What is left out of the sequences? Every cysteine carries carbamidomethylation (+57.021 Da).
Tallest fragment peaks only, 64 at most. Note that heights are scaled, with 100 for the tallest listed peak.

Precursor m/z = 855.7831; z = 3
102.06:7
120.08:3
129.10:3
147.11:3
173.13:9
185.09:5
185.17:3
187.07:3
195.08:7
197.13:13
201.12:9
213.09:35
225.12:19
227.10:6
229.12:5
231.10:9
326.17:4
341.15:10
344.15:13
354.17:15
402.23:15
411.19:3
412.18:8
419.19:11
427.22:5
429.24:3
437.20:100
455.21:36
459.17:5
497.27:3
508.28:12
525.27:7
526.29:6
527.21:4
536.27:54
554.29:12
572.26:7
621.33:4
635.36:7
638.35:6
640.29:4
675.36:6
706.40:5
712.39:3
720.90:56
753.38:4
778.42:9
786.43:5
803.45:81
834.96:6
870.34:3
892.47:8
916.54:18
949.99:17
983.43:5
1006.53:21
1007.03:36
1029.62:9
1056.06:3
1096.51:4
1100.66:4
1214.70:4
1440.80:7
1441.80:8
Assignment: (-17.03)-QLETVLDDLDPENALLPAGFRQK
How sure: 99%
PTMs: cyclisation to pyroglutamate on the N-terminus | Chemical formula: C114H181N29O38 | Calculated mass: 2564.3122 Da | Bond coverage: 17 of 22 | Species: Homo sapiens | Measured neutral mass: 2564.327 Da | Order not shown by the fragments: Q1-L2, P11-E12, G19-Q22
Peak assignments: imm. E = 102.06, imm. F = 120.08, y1-H2O = 129.10, y1 = 147.11, internal TV-CO = 173.13, internal DP-CO = 185.09, a2 = 197.13, internal TV = 201.12, internal DP = 213.09, b2 = 225.12, internal PE = 227.10, internal LD = 229.12, internal ET = 231.10, a3 = 326.17, internal PEN = 341.15, internal LDD = 344.15, b3 = 354.17, y7^2+ = 402.23, internal PENA = 412.18, a4 = 427.22, internal TVLD = 429.24, b4-H2O = 437.20, b4 = 455.21, internal DDLD = 459.17, internal PENAL = 525.27, a5 = 526.29, b5-H2O = 536.27, b5 = 554.29, y5 = 635.36, internal PENALL = 638.35, y6 = 706.40, y13-NH3^2+ = 712.39, y13^2+ = 720.90, y14^2+ = 778.42, y7-NH3 = 786.43, y7 = 803.45, y15^2+ = 834.96, y16^2+ = 892.47, y8 = 916.54, y17^2+ = 949.99, y18^2+ = 1006.53, y18^2+ iso1 = 1007.03, y9 = 1029.62, y19^2+ = 1056.06, y10 = 1100.66, y11 = 1214.70, y13 = 1440.80, y13 iso1 = 1441.80

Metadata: Material from Homo sapiens was analysed. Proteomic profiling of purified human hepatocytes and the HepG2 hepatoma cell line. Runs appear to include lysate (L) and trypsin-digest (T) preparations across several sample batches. Recorded for this sample: method: Q Exactive, LC-MS/MS. Proteolytic enzyme: trypsin. Fragmentation: HCD.